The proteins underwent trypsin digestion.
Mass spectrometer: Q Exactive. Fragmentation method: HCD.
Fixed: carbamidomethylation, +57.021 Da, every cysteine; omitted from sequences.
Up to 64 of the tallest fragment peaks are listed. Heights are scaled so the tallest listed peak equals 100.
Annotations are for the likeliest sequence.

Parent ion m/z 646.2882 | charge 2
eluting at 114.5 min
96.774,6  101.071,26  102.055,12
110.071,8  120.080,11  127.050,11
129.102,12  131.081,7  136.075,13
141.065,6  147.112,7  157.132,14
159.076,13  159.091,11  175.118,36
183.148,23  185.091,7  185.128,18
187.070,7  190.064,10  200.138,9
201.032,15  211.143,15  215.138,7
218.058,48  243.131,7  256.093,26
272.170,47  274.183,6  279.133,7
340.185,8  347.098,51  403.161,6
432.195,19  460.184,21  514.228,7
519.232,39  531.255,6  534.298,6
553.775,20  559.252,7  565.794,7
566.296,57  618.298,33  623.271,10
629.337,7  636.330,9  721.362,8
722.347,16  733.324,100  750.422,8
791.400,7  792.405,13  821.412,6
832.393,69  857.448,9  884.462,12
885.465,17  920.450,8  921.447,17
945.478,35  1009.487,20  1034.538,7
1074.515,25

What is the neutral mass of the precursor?
1290.562 Da, found by subtracting 1.00728 from the m/z and multiplying the difference by 2.

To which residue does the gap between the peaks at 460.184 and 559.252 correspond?
The spacing comes out at 99.068. That corresponds to valine (V), residue mass 99.068.

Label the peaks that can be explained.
{"immonium E": 102.055, "y1": 175.118, "a2": 190.064, "int EL-CO": 215.138, "b2": 218.058, "int EL": 243.131, "y2": 272.170, "b3": 347.098, "int CEL": 403.161, "y3": 432.195, "b4": 460.184, "y4": 519.232, "a5": 531.255, "b5": 559.252, "y5": 618.298, "y6": 733.324, "y7": 832.393, "y8": 945.478, "y9": 1074.515}

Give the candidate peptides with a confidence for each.
#1 GCELVDVSCPR [0.99]

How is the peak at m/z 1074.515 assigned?
The ion observed at m/z 1074.515 is y9. It represents the last 9 residues (ELVDVSCPR), charge 1+.

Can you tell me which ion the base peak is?
Peak m/z 733.324 -> y6: the last 6 residues (DVSCPR), charge 1+.

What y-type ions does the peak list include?
y1, y2, y3, y4, y5, y6, y7, y8 and y9.